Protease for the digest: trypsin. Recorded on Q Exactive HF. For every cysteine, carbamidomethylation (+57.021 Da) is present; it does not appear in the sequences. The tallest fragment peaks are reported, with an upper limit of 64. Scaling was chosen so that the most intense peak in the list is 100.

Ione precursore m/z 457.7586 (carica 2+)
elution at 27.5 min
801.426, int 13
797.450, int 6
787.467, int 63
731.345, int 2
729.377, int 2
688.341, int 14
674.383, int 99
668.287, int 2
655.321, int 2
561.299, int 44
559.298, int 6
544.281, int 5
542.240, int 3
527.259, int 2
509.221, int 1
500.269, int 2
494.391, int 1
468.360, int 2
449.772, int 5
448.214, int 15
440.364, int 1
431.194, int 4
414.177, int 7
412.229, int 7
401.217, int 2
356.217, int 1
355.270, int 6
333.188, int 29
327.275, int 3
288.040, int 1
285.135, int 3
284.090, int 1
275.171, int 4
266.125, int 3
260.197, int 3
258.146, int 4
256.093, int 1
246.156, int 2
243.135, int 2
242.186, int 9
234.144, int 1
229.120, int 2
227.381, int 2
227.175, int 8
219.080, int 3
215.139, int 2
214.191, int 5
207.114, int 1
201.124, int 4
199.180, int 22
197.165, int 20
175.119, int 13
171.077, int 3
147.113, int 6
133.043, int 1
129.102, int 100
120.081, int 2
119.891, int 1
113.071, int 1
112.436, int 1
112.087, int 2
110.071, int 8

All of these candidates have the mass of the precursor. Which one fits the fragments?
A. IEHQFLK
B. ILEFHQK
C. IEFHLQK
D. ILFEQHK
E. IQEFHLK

B, sequence ILEFHQK. Matching b and y ions: 6 for A, 9 for B, 6 for C, 6 for D and 5 for E.

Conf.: 99%
Explained peaks: 110.071: immonium H, 120.081: immonium F, 129.102: y1-H2O, 147.113: y1, 199.180: a2, 227.175: b2, 258.146: y2-NH3, 275.171: y2, 356.217: b3, 401.217: y6^2, 412.229: y3, 559.298: y4, 688.341: y5, 801.426: y6
Another precursor seems to contribute: KLILDSAR, 2+, precursor 458.28. Ions: 175.119: y1, 242.186: b2, 246.156: y2, 333.188: y3, 355.270: b3, 448.214: y4, 561.299: y5, 674.383: y6, 787.467: y7